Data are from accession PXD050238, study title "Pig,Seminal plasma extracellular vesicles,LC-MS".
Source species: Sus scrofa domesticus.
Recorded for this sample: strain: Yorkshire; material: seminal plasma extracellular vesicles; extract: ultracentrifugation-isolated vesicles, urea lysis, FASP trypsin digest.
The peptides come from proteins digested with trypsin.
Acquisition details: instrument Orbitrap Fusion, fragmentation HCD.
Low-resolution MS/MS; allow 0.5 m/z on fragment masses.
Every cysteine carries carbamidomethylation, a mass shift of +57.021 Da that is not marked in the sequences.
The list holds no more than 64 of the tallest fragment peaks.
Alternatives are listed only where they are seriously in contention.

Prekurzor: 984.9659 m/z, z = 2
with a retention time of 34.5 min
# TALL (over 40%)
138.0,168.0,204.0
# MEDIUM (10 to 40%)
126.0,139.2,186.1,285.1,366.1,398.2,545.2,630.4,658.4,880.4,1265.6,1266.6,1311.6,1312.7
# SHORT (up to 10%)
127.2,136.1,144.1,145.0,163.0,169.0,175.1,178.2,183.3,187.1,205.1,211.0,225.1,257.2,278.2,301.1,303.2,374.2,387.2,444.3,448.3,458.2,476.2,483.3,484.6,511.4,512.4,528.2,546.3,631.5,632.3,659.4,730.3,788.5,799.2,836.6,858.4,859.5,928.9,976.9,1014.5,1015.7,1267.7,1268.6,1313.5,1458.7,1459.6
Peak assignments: 136.1 is immonium Y, 175.1 is y1, 183.3 is a2, 211.0 is b2, 374.2 is b3, 387.2 is y3-NH3, 483.3 is a4, 511.4 is b4, 512.4 is b4 isotope, 630.4 is a5, 632.3 is y5, 658.4 is b5, 659.4 is b5 isotope, 858.4 is y7, 859.5 is y7 isotope, 1014.5 is y9, 1015.7 is y9 isotope, 1311.6 is y12, 1312.7 is y12 isotope, 1458.7 is y13, 1459.6 is y13 isotope
Assignment: IPYHFPEAGVPENNNDR
Est. probability: 0.90
Modifications: none; Error: +2.4 ppm; Order not shown by the fragments: I1-P2, P6-A8, G9-V10, P11-E12, N13-D16